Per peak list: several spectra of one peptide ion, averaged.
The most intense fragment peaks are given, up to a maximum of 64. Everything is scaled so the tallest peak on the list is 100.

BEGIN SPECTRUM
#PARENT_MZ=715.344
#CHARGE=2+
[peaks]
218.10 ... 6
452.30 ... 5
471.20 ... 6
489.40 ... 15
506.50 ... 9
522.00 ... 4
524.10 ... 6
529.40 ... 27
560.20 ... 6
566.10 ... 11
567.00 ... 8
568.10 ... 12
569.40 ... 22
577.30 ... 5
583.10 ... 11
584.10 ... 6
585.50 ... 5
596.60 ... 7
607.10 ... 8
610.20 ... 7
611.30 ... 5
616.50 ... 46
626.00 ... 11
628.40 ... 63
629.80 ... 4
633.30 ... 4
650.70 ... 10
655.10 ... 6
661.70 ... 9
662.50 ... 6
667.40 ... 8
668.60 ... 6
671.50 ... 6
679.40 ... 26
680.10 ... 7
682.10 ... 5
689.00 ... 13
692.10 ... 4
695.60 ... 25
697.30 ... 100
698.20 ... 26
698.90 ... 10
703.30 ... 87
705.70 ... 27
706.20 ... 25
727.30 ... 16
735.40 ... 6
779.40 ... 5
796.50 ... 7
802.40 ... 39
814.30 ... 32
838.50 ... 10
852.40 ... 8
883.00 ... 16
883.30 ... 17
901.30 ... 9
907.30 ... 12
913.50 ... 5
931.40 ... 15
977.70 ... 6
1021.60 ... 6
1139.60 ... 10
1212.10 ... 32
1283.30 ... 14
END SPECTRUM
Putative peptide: Q[Gln->pyro-Glu]SVSNEVSSPDVAK
Match confidence: 99%
Modified residues: cyclisation to pyroglutamate on Q1
Molecular formula: C59H96N16O25
Theoretical neutral mass: 1428.6733 Da
Backbone bonds with an ion: 7 of 13
Residues whose order the peaks leave open: Q1-N5, P10-V12
Peaks accounted for: y2+ (218.10), a5+ (471.20), y5+ (529.40), b6-H2O+ (610.20), y12++ or y6+ (616.50), b6+ (628.40), y7+ (703.30), parent-H2O++ (706.20), b7+ (727.30), b8-H2O+ (796.50), y8+ (802.40), b8+ (814.30), b9-H2O+ (883.30), b9+ (901.30), y9-H2O+ (913.50), y9+ (931.40), b13+ (1283.30)

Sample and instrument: Source organism: Schizosaccharomyces pombe. Method used for fragmentation: CID. MS2 resolution: low (0.5 m/z tolerance).